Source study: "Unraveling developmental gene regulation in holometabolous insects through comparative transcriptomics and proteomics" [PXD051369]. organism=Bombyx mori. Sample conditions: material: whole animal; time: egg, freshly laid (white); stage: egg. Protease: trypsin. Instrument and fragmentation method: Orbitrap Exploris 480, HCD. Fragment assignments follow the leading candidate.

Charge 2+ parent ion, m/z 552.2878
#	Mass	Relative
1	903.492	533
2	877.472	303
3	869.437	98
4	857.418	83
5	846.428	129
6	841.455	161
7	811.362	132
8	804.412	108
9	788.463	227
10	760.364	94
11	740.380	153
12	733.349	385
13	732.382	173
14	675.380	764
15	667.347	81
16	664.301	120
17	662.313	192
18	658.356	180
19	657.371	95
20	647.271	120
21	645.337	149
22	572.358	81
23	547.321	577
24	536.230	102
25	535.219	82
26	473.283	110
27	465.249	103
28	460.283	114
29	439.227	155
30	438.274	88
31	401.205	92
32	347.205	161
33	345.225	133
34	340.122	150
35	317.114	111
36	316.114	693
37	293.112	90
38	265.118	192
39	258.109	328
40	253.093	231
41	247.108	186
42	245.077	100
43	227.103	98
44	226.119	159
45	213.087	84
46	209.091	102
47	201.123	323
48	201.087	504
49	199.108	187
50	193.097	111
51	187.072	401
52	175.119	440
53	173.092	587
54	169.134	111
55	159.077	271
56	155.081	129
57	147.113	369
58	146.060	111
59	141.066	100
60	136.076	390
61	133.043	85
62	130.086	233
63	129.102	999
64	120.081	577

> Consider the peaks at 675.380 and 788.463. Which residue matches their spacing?
For a gap of 113.083, the match is leucine or isoleucine (L/I), with residue mass 113.084.

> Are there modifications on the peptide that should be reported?
No modifications to list.

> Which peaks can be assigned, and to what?
y1 +R: 175.12
y3 +AT: 347.21
y5 +SI: 547.32
y6 +Q: 675.38
y7 +I: 788.46
y8 +D: 903.49
b2 +AE: 201.09
b3 +D: 316.11
y6-H2O: 657.37
y6-NH3: 658.36
a2: 173.09

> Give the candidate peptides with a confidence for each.
AEDIQSIATR (prob. 99%)

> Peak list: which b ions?
b2 and b3.